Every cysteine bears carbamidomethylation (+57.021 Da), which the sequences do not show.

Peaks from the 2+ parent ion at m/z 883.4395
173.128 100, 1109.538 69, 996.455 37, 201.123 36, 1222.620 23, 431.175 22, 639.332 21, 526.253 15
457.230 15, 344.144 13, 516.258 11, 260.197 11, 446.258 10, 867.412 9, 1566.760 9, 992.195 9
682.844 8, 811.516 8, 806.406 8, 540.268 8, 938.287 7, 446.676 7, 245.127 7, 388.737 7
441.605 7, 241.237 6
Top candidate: TVDDLLIEYEEADIK - 99%
Modified residues: none; Theoretical neutral mass: 1764.8669 Da; Mass error: -1.4 ppm; Matched intensity: 79%; Backbone bonds with an ion: 8 of 14; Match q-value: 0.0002; Protein: Mortality factor related protein 1 (mrg-1, A7DTF0); Position in protein: 179-193
Peak assignments: 173.128 a2 | 201.123 b2 | 260.197 y2 | 344.144 int. DDL | 431.175 b4 | 446.258 y4 | 457.230 int. DDLL | 526.253 b5-H2O | 639.332 b6-H2O | 867.412 y7 | 996.455 y8 | 1109.538 y9 | 1222.620 y10

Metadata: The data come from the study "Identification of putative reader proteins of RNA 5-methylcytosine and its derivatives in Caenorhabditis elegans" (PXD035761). The sample derives from Caenorhabditis elegans. Experimental condition: material: whole worm lysate, RNA bait pulldown; time: gravid adult; medium: NGM plates with E. coli HB101. The protease here was trypsin. Instrument: Q Exactive. Fragment peaks have been charge-reduced to 1+ wherever their charge could be determined.